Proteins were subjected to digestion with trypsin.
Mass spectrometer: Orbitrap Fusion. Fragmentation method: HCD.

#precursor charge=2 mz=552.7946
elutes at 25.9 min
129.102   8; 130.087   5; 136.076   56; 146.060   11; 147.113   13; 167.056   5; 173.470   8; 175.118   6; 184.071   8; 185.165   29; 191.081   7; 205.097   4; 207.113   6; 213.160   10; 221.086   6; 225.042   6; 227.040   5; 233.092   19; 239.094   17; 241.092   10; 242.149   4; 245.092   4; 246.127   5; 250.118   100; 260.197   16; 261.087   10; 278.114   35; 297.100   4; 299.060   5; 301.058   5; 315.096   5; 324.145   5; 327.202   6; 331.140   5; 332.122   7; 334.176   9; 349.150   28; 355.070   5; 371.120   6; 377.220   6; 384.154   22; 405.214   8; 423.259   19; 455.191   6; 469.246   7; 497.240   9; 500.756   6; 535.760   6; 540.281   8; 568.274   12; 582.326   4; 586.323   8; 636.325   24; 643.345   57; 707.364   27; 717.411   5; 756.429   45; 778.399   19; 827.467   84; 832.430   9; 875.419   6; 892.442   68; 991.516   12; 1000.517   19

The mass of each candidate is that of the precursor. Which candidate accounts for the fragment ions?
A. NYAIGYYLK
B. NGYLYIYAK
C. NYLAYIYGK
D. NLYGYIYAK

A
Matches (b and y ions) = 9 for A, 1 for B, 4 for C and 1 for D.

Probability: 90%
Peaks accounted for:
129.102	y1-H2O
130.087	y1-NH3
136.076	Y immonium
147.113	y1
242.149	int AIG
250.118	a2
260.197	y2
261.087	b2-NH3
278.114	b2
331.140	b3-H2O
332.122	b3-NH3
334.176	int IGY
349.150	b3
384.154	int GYY
405.214	int YAIG
423.259	y3
497.240	int IGYY
586.323	y4
643.345	y5
756.429	y6
827.467	y7